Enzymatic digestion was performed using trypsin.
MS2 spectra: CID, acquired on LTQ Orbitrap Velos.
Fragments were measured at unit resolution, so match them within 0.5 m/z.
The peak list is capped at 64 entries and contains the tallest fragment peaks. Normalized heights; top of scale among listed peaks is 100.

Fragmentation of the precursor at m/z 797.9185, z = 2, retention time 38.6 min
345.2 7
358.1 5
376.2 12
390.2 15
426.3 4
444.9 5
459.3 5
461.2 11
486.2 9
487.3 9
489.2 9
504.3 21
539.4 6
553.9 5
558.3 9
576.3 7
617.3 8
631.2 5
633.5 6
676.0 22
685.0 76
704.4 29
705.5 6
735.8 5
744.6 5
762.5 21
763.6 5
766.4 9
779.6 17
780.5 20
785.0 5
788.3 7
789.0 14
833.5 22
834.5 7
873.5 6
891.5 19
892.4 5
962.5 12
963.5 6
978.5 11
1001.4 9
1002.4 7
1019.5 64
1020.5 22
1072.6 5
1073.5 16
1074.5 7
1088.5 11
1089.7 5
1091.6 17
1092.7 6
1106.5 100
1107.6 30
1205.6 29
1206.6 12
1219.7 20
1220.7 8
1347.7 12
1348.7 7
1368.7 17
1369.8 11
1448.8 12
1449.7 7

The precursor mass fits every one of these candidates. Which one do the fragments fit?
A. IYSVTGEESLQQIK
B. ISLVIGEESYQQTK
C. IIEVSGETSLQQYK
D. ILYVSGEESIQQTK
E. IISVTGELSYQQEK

Which one? D, ILYVSGEESIQQTK. Count of matched b and y ions: 2 for A, 6 for B, 4 for C, 23 for D and 3 for E.

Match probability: 0.99
Assignments: 1106.5 (y10) | 685.0 (y12 2+) | 1019.5 (y9) | 1107.6 (y10 isotope) | 1205.6 (y11) | 704.4 (y6) | 676.0 (y12-H2O 2+) | 833.5 (y7) | 1020.5 (y9 isotope) | 504.3 (y4) | 762.5 (b7) | 1219.7 (b11) | 891.5 (b8) | 1368.7 (y12) | 1091.6 (b10) | 1073.5 (b10-H2O) | 390.2 (b3) | 789.0 (precursor-H2O 2+) | 1206.6 (y11 isotope) | 1448.8 (b13) | 376.2 (y3) | 1347.7 (b12) | 962.5 (y8) | 1088.5 (y10-H2O) | 461.2 (a4) | 1369.8 (y12 isotope) | 978.5 (b9) | 489.2 (b4) | 558.3 (b5-H2O) | 487.3 (y4-NH3) | 486.2 (y4-H2O) | 617.3 (y5) | 1220.7 (b11 isotope) | 1348.7 (b12 isotope) | 576.3 (b5) | 1449.7 (b13 isotope) | 834.5 (y7 isotope) | 1074.5 (b10-H2O isotope) | 1092.7 (b10 isotope) | 873.5 (b8-H2O) | 633.5 (b6) | 705.5 (y6 isotope) | 963.5 (y8 isotope) | 892.4 (b8 isotope) | 1089.7 (y10-H2O isotope) | 763.6 (b7 isotope) | 553.9 (y10 2+) | 358.1 (y3-H2O)